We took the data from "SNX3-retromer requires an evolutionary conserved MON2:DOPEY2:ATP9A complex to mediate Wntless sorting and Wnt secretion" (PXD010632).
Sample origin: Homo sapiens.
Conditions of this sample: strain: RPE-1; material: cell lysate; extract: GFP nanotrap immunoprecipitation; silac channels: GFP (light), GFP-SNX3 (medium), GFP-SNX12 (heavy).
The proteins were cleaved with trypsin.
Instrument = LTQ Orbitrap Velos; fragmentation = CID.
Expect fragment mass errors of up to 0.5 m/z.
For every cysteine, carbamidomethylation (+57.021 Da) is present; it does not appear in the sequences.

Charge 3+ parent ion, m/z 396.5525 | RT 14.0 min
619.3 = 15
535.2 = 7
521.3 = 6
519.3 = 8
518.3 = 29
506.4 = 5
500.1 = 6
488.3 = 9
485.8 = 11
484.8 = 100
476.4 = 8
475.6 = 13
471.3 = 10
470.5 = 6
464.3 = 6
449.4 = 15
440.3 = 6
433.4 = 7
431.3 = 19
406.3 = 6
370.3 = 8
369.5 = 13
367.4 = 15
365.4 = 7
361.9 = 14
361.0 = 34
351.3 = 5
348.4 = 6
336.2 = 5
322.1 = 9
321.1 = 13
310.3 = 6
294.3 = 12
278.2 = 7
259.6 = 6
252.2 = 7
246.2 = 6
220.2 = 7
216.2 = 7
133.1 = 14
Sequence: SK(+4.03)ADYTSHLR(+6.02)
Certainty: secure, 99%
Other candidates: none
Modified residues: a SILAC label on K2 and a heavy SILAC label on R10
Formula: C44[13C]6H76[2H]4N16O17
Theoretical neutral mass: 1186.6340 Da
Precursor error: +1.4 ppm
Protein's organism: Homo sapiens
Neutral mass: 1186.636 Da
Fragment ions:
* 216.2 = y3++
* 220.2 = b2
* 259.6 = y4++
* 294.3 = y2
* 310.3 = y5++
* 406.3 = b4
* 431.3 = y3
* 449.4 = y7++
* 484.8 = y8++
* 518.3 = y4
* 519.3 = y4 iso1
* 619.3 = y5